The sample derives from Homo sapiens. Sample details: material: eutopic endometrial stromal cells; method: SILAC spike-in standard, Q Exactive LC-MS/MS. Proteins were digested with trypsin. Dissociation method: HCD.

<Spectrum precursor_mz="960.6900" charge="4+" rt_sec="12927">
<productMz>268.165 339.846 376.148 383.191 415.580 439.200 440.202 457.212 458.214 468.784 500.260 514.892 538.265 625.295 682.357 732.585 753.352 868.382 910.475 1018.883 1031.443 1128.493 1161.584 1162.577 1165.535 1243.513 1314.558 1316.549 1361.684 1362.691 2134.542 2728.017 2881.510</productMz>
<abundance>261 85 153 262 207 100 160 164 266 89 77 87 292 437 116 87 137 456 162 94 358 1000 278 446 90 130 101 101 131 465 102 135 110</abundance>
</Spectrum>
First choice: ITAAQALAHAYFAQYHDPDDEPVADPYDQSFESR at M+1
How sure: 60%
Competing matches: none found
Marked peaks: b3-18 = 268.165, internal-DPY = 376.148, internal-PVAD = 383.191, y4 = 538.265, y5 = 625.295, y6 = 753.352, y7 = 868.382, y8 = 1031.443, y9 = 1128.493, y10 = 1243.513, y11 = 1314.558